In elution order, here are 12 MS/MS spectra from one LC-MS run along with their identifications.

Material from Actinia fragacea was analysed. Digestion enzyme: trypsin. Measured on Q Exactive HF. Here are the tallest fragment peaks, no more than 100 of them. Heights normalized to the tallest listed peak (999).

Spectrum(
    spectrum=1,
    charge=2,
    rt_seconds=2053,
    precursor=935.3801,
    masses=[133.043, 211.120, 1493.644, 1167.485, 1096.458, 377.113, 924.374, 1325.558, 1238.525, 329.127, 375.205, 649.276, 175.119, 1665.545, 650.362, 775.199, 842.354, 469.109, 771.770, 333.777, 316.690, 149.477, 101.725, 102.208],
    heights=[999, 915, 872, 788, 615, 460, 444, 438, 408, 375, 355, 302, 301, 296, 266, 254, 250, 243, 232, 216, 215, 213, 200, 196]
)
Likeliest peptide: SEC[Carbamidomethyl]PASAATASMGGGC[Carbamidomethyl]PMK
P(correct): 90%
Other possibilities: none close
Neutral mass: 1868.746 Da; Order not fixed by the main ion series: S1-C3, P4-A5, T9-A10, S11-G13, G14-C16, P17-K19
Fragment assignments: 133.043 [immonium C(cam)]; 1493.644 [y16]; 1167.485 [y12]; 1096.458 [y11]; 377.113 [b3]; 924.374 [y9]; 1325.558 [y14]; 1238.525 [y13]; 329.127 [C[Carbamidomethyl]PA internal]; 375.205 [y3]; 649.276 [y6]

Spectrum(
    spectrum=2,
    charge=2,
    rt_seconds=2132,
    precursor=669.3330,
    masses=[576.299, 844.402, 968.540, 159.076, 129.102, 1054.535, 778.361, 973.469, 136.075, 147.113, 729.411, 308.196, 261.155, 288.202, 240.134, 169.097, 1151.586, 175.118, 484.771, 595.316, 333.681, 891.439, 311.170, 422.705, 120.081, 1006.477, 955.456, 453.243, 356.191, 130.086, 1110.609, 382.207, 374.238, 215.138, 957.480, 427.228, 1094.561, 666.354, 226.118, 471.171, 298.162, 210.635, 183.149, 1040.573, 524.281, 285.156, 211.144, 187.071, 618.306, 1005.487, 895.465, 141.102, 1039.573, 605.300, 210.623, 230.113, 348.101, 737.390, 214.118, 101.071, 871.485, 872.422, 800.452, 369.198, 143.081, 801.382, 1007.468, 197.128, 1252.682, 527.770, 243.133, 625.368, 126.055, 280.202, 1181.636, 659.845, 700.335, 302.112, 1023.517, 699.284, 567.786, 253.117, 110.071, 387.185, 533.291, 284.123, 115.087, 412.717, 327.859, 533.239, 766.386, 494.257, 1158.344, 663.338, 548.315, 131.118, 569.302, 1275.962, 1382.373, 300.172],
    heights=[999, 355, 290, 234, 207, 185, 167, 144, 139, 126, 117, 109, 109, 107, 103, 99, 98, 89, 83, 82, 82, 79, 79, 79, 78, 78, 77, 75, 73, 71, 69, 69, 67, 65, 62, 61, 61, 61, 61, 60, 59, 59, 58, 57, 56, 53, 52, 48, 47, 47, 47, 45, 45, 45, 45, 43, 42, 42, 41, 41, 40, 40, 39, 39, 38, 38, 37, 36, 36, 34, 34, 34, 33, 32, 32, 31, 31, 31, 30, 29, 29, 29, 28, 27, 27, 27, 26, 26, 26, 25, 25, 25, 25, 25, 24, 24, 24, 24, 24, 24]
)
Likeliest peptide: GEPPLPEEDINK
P(correct): 99%
Other possibilities: none close
Neutral mass: 1336.651 Da; Order not fixed by the main ion series: G1-E2, P6-E7, E8-D9
Fragment assignments: 576.299 [y10^2+]; 844.402 [y7]; 159.076 [a2]; 129.102 [y1-18]; 1054.535 [y9]; 147.113 [y1]; 308.196 [PPL internal]; 261.155 [y2]; 1151.586 [y10]; 422.705 [y7^2+]; 130.086 [y1-17]; 374.238 [y3]; 957.480 [y8]; 471.171 [PEED internal]; 187.071 [b2]; 618.306 [y5]; 527.770 [y9^2+]; 567.786 [y10-17^2+]; 284.123 [b3]; 494.257 [b5]

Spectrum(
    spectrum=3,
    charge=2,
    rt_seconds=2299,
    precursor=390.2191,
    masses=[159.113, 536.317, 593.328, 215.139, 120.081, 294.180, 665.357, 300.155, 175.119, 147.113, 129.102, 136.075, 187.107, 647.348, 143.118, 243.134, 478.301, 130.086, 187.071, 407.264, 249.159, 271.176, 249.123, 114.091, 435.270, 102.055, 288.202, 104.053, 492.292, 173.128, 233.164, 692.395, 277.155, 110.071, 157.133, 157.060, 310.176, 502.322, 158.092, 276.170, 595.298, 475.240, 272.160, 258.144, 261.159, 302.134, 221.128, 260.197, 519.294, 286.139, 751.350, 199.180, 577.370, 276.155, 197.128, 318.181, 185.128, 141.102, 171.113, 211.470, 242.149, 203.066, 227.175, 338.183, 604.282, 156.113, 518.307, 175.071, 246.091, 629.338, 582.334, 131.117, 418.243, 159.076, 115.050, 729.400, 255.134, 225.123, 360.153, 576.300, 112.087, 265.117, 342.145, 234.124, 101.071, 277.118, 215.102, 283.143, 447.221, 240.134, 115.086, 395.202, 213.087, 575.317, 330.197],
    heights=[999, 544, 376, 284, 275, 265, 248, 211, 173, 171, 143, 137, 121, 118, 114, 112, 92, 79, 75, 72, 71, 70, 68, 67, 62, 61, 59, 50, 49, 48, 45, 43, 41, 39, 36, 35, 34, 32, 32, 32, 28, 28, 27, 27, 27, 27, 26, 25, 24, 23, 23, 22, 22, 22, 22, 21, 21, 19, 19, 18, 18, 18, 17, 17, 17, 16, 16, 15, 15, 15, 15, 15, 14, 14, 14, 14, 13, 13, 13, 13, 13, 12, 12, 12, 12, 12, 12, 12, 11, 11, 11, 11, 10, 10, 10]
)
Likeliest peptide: SVDALFK
P(correct): 99%
Other possibilities: none close
Neutral mass: 778.424 Da; Order not fixed by the main ion series: none
Fragment assignments: 159.113 [a2]; 593.328 [y5]; 120.081 [immonium F]; 294.180 [y2]; 300.155 [DAL internal]; 147.113 [y1]; 129.102 [y1-18]; 187.107 [b2]; 478.301 [y4]; 130.086 [y1-17]; 407.264 [y3]; 692.395 [y6]; 277.155 [y2-17]; 276.170 [y2-18]; 302.134 [b3]; 286.139 [VDA internal]; 576.300 [y5-17]; 447.221 [DALF internal]; 575.317 [y5-18]

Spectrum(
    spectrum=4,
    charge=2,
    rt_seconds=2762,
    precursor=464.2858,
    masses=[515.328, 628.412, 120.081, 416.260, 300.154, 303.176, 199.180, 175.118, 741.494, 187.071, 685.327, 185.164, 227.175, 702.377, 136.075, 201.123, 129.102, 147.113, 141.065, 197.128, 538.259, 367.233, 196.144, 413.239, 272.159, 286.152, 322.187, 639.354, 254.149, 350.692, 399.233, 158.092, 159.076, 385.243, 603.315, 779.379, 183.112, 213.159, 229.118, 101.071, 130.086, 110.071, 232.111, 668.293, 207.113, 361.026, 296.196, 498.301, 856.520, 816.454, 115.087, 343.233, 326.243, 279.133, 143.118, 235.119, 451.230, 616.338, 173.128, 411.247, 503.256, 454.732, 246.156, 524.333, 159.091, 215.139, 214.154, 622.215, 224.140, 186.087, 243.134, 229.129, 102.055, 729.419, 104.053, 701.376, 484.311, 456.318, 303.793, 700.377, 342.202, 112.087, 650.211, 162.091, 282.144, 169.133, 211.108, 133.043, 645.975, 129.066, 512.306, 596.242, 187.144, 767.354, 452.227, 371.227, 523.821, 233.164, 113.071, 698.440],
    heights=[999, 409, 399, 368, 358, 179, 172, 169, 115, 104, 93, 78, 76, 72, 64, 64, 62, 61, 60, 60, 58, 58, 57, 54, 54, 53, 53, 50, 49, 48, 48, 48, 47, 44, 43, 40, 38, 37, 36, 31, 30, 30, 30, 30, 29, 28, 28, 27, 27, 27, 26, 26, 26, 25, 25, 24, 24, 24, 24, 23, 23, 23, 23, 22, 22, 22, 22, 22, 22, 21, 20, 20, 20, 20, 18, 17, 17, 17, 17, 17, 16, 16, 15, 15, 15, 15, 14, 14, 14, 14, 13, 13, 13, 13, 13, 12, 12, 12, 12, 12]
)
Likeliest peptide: ADLIVIGAR
P(correct): 99%
Other possibilities: none close
Neutral mass: 926.557 Da; Order not fixed by the main ion series: none
Fragment assignments: 515.328 [y5]; 628.412 [y6]; 416.260 [y4]; 300.154 [b3]; 303.176 [y3]; 199.180 [LI-28 internal]; 175.118 [y1]; 741.494 [y7]; 187.071 [b2]; 185.164 [IV-28 internal]; 227.175 [LI internal]; 201.123 [DL-28 internal]; 413.239 [b4]; 272.159 [a3]; 286.152 [y3-17]; 399.233 [y4-17]; 158.092 [y1-17]; 159.076 [a2]; 385.243 [a4]; 213.159 [IV internal]; 229.118 [DL internal]; 101.071 [GA-28 internal]; 498.301 [y5-17]; 856.520 [y8]; 326.243 [LIV internal]; 246.156 [y2]; 229.129 [y2-17]; 484.311 [a5]; 342.202 [DLI internal]; 112.087 [immonium R-17]; 282.144 [b3-18]; 129.066 [GA internal]; 512.306 [b5]

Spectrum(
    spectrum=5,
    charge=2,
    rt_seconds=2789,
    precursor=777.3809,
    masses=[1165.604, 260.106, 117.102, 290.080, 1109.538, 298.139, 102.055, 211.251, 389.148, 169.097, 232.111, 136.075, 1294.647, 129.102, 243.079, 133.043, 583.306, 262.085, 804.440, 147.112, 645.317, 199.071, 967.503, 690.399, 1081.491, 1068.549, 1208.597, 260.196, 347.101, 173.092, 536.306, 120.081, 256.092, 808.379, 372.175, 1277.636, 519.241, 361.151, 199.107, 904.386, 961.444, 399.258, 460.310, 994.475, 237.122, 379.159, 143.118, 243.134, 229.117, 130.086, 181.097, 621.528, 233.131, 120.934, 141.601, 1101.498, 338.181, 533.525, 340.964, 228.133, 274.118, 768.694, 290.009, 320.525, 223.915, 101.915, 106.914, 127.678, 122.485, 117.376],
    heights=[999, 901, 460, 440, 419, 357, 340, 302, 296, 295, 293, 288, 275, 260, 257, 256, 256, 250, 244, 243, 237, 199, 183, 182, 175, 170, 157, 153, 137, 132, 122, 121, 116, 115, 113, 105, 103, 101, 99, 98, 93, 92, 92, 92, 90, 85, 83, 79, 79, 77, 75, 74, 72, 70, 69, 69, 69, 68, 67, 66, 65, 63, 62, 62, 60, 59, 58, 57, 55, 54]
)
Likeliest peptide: VC[Carbamidomethyl]EPTYNTESLLK
P(correct): 99%
Other possibilities: none close
Neutral mass: 1552.747 Da; Order not fixed by the main ion series: V1-C2, T8-E9, S10-L11
Fragment assignments: 1165.604 [y10]; 260.106 [b2]; 102.055 [immonium E]; 389.148 [b3]; 232.111 [a2]; 136.075 [immonium Y]; 1294.647 [y11]; 129.102 [y1-18]; 133.043 [immonium C(cam)]; 583.306 [y10^2+]; 804.440 [y7]; 147.112 [y1]; 967.503 [y8]; 690.399 [y6]; 1068.549 [y9]; 260.196 [y2]; 361.151 [a3]; 460.310 [y4]; 379.159 [TYN internal]; 130.086 [y1-17]

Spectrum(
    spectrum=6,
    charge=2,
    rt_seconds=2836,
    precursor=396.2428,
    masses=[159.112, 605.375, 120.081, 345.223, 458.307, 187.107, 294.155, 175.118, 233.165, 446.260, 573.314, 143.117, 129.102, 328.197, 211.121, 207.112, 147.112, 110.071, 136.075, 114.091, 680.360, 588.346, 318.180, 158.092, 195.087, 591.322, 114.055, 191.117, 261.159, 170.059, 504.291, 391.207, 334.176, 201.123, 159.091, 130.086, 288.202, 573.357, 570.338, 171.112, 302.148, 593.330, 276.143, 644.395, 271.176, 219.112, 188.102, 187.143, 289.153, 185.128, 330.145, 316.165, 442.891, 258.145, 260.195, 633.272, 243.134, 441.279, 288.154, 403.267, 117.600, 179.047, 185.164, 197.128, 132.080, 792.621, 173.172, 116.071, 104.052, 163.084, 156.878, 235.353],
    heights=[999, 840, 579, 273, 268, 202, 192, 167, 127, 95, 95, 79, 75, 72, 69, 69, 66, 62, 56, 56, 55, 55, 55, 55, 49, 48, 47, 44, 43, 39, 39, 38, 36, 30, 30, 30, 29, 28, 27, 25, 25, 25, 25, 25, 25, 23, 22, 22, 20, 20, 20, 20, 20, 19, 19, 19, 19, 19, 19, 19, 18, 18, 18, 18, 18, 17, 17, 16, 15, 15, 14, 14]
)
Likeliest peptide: SVFLGLR
P(correct): 98%
Other possibilities: none close
Neutral mass: 790.471 Da; Order not fixed by the main ion series: S1-V2
Fragment assignments: 159.112 [a2]; 605.375 [y5]; 120.081 [immonium F]; 345.223 [y3]; 458.307 [y4]; 187.107 [b2]; 175.118 [y1]; 233.165 [FL-28 internal]; 143.117 [LG-28 internal]; 328.197 [y3-17]; 588.346 [y5-17]; 318.180 [FLG internal]; 158.092 [y1-17]; 261.159 [FL internal]; 334.176 [b3]; 288.202 [y2]; 171.112 [LG internal]; 271.176 [y2-17]; 316.165 [b3-18]; 441.279 [y4-17]

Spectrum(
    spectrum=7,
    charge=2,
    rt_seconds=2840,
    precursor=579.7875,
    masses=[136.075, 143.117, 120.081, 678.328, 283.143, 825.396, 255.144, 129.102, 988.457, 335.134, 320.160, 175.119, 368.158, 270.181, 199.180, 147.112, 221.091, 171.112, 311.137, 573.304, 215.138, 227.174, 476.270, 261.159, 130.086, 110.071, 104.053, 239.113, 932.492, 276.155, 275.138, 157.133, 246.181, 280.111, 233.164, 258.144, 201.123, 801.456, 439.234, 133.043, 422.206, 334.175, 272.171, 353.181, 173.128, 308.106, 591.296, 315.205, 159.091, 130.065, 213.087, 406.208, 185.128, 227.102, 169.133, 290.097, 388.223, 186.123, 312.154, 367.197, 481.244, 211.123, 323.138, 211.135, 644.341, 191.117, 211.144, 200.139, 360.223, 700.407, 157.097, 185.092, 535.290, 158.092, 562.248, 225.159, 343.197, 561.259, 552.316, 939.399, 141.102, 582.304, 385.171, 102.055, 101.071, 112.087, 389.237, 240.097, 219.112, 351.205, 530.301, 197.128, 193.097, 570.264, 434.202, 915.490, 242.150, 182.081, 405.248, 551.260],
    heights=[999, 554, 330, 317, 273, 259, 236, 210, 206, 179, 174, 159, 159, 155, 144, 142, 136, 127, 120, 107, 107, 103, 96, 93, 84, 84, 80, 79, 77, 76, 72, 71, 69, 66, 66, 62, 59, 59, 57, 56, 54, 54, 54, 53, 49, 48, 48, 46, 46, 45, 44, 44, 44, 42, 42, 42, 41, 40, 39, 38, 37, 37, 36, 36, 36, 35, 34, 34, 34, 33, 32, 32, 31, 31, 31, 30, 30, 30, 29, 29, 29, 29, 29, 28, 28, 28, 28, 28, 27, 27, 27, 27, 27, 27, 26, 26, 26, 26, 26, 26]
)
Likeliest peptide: GIYFSDSLEK
P(correct): 99%
Other possibilities: none close
Neutral mass: 1157.560 Da; Order not fixed by the main ion series: G1-I2
Fragment assignments: 136.075 [immonium Y]; 143.117 [a2]; 120.081 [immonium F]; 678.328 [y6]; 825.396 [y7]; 129.102 [y1-18]; 988.457 [y8]; 147.112 [y1]; 171.112 [b2]; 476.270 [y4]; 130.086 [y1-17]; 276.155 [y2]; 258.144 [y2-18]; 334.175 [b3]; 591.296 [y5]; 290.097 [SDS internal]; 481.244 [b4]; 102.055 [immonium E]; 389.237 [y3]

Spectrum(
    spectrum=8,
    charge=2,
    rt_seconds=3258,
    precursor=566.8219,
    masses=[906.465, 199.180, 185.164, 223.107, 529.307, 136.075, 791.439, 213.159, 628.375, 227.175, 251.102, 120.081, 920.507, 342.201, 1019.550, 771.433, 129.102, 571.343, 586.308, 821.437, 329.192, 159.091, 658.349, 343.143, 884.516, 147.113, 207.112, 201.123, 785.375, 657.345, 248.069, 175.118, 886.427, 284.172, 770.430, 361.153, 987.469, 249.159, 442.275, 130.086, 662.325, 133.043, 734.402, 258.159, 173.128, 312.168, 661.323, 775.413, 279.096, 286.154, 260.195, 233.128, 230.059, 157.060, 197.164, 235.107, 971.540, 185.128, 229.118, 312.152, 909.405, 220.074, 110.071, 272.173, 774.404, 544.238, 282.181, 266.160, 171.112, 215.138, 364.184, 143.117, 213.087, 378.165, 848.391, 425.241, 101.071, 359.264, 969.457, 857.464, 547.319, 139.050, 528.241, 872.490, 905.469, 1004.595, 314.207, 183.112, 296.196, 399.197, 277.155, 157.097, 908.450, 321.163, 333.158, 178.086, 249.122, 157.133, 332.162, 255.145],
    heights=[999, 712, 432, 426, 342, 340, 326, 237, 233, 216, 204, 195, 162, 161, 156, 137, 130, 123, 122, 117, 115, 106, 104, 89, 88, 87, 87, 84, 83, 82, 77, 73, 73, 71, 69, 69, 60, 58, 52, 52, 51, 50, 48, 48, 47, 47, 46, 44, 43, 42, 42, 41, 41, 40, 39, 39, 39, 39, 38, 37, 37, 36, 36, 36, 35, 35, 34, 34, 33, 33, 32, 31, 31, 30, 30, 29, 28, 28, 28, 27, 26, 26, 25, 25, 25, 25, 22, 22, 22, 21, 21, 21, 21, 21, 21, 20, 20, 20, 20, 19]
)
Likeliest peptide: LLDYVSIGPR
P(correct): 99%
Other possibilities: none close
Neutral mass: 1131.629 Da; Order not fixed by the main ion series: none
Fragment assignments: 906.465 [y8]; 199.180 [a2]; 529.307 [y5]; 136.075 [immonium Y]; 791.439 [y7]; 628.375 [y6]; 227.175 [b2]; 251.102 [DY-28 internal]; 342.201 [b3]; 1019.550 [y9]; 329.192 [y3]; 201.123 [SI internal]; 175.118 [y1]; 442.275 [y4]; 173.128 [SI-28 internal]; 312.168 [y3-17]; 279.096 [DY internal]; 229.118 [LD internal]; 272.173 [y2]; 171.112 [IG internal]; 143.117 [IG-28 internal]; 378.165 [DYV internal]; 314.207 [a3]; 183.112 [SI-18 internal]; 255.145 [y2-17]
Apparently also in the isolation window: C[Carbamidomethyl]SILAPWGAR (2+), giving 248.069 [b2]; 361.153 [b3]; 586.308 [y5]; 657.345 [y6]; 770.430 [y7]

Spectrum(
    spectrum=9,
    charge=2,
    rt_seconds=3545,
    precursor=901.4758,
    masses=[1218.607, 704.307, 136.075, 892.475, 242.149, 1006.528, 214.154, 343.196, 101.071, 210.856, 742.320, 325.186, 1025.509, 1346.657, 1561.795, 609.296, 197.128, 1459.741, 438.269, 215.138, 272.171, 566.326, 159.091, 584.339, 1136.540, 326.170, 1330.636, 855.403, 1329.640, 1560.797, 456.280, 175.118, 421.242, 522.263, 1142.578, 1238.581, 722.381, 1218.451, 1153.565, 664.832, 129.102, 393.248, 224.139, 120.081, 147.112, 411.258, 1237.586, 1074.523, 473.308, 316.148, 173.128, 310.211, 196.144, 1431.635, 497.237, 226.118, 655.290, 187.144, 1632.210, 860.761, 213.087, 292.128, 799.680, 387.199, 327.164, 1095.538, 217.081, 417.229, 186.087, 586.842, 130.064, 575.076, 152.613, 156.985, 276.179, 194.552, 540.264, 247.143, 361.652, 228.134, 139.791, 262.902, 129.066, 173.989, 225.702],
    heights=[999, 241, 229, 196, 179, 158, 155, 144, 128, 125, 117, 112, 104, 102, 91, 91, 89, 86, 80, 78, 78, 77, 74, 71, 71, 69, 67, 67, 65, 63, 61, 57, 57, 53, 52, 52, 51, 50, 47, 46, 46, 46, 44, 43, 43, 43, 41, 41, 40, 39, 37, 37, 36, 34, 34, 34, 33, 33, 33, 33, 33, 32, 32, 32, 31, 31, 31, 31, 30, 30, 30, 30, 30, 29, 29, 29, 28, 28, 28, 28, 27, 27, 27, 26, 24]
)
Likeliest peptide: QLTLQPDNGLISSYPR
P(correct): 99%
Other possibilities: none close
Neutral mass: 1800.937 Da; Order not fixed by the main ion series: Q1-L2, P6-D7, N8-L10, S13-Y14
Fragment assignments: 1218.607 [y11]; 136.075 [immonium Y]; 242.149 [b2]; 1006.528 [y9]; 214.154 [a2]; 343.196 [b3]; 101.071 [a1]; 325.186 [b3-18]; 1346.657 [y12]; 1561.795 [y14 13C]; 609.296 [y5]; 197.128 [LT-18 internal]; 1459.741 [y13]; 438.269 [b4-18]; 215.138 [LT internal]; 272.171 [y2]; 566.326 [b5-18]; 584.339 [b5]; 326.170 [b3-17]; 1330.636 [y12-17 13C]; 1329.640 [y12-17]; 1560.797 [y14]; 456.280 [b4]; 175.118 [y1]; 522.263 [y4]; 722.381 [y6]; 664.832 [y12-18^2+]; 224.139 [b2-18]; 497.237 [PDNGL internal]; 226.118 [QP internal]; 187.144 [LT-28 internal]; 213.087 [PD internal]

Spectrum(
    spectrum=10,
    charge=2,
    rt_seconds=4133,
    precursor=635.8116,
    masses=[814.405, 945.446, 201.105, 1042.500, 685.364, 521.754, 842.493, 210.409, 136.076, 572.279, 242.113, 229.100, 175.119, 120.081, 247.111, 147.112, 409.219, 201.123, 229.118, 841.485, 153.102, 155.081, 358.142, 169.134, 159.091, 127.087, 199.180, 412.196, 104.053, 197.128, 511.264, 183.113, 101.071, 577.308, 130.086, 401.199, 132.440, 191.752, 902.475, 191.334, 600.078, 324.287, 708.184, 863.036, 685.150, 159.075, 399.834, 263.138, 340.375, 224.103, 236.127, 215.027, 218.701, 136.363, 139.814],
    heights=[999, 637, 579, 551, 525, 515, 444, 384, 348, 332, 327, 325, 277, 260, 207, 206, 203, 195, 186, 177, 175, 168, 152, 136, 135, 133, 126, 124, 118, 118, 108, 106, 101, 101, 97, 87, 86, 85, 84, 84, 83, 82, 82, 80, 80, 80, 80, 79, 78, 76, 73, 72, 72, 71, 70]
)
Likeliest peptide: LDPMELYSFR
P(correct): 99%
Other possibilities: none close
Neutral mass: 1269.609 Da; Order not fixed by the main ion series: L1-D2, S8-F9
Fragment assignments: 814.405 [y6]; 945.446 [y7]; 201.105 [PM-28 internal]; 1042.500 [y8]; 685.364 [y5]; 521.754 [y8^2+]; 136.076 [immonium Y]; 572.279 [y4]; 229.100 [PM internal]; 175.119 [y1]; 120.081 [immonium F]; 409.219 [y3]; 201.123 [a2]; 229.118 [b2]; 358.142 [PME internal]; 104.053 [immonium M]

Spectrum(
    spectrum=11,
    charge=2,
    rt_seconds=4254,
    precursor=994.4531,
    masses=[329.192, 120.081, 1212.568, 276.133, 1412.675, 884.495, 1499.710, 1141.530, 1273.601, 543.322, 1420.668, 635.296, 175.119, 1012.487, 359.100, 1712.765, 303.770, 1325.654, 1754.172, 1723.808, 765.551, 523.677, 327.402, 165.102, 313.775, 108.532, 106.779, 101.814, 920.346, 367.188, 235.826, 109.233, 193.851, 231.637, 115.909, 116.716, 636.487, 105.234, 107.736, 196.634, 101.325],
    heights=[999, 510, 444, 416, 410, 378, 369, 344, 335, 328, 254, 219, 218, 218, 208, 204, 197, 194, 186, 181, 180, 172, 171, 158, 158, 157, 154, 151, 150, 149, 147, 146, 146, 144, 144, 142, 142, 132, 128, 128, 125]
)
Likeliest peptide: FQEYFDNC[Carbamidomethyl]PLMTIPGR
P(correct): 90%
Other possibilities: none close
Neutral mass: 1986.892 Da; Order not fixed by the main ion series: F1-Q2, E3-Y4, D6-C8, P9-M11, T12-I13, P14-G15
Fragment assignments: 329.192 [y3]; 120.081 [immonium F]; 276.133 [b2]; 884.495 [y8]; 1141.530 [y10-17]; 1273.601 [y11]; 543.322 [y5]; 1420.668 [y12]; 175.119 [y1]; 1712.765 [y14]

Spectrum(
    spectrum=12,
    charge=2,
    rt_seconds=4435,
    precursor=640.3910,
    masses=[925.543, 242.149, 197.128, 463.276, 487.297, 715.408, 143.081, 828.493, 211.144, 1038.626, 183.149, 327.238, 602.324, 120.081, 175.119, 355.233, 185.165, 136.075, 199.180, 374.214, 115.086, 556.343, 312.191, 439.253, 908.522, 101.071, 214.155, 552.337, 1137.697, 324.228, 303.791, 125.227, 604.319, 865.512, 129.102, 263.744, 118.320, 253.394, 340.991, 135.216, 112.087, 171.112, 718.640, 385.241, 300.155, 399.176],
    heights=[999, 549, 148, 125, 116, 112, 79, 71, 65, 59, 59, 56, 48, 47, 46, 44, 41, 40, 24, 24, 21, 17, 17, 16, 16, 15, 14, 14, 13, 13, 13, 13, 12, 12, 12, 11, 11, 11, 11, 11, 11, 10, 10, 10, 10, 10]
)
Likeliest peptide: AAVIPLLDLAQR
P(correct): 99%
Other possibilities: none close
Neutral mass: 1278.767 Da; Order not fixed by the main ion series: A10-Q11
Fragment assignments: 925.543 [y8]; 242.149 [b3]; 463.276 [y8^2+]; 487.297 [y4]; 715.408 [y6]; 143.081 [b2]; 828.493 [y7]; 211.144 [IP internal]; 1038.626 [y9]; 183.149 [IP-28 internal]; 327.238 [a4]; 602.324 [y5]; 175.119 [y1]; 355.233 [b4]; 374.214 [y3]; 115.086 [a2]; 439.253 [PLLD internal]; 908.522 [y8-17]; 101.071 [immonium Q]; 214.155 [a3]; 552.337 [PLLDL internal]; 1137.697 [y10]; 324.228 [IPL internal]; 112.087 [immonium R-17]; 171.112 [AV internal]; 300.155 [DLA internal]